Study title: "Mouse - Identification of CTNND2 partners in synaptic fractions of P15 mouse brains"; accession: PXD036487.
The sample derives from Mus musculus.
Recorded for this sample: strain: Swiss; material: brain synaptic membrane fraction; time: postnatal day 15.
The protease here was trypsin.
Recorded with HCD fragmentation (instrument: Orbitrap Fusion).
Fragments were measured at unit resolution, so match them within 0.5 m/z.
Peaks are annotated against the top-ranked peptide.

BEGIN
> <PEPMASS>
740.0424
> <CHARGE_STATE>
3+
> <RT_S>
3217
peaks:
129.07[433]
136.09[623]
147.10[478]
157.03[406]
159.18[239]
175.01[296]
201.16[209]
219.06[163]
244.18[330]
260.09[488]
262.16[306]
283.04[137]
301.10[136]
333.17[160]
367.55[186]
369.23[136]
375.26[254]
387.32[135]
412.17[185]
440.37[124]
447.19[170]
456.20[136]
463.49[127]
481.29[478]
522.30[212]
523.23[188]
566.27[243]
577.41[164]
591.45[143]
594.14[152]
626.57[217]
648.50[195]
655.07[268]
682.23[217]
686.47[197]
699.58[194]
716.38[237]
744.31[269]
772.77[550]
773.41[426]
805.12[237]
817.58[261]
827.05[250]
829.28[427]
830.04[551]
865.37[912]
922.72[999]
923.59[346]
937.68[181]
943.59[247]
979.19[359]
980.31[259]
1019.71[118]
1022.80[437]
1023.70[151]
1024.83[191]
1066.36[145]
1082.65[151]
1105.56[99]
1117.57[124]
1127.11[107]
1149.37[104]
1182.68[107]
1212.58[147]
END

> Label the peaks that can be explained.
* 129.07 = y1-H2O
* 147.10 = y1
* 157.03 = b2-H2O
* 159.18 = Imm-W
* 175.01 = b2
* 244.18 = b3-H2O
* 262.16 = b3
* 333.17 = y2
* 375.26 = b4
* 481.29 = b14 3+
* 577.41 = y4
* 648.50 = y5
* 682.23 = y18 3+
* 744.31 = y12 2+
* 772.77 = y13 2+
* 829.28 = y14 2+
* 865.37 = y15 2+
* 922.72 = y16 2+
* 943.59 = b18 2+
* 979.19 = y17 2+
* 1022.80 = y18 2+
* 1066.36 = y19 2+

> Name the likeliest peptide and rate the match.
SSSLDALGPARKEEEAPFWK
Chance of being right: 99%

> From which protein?
Uncharacterized protein C1orf198 homolog (Q8C3W1), residues 174 to 193.

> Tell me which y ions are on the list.
y1, y2, y4, y5, y12, y13, y14, y15, y16, y17, y18 and y19.

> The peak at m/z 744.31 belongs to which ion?
m/z 744.31 is due to y12 2+, that is, the last 12 residues (PARKEEEAPFWK), charge 2+.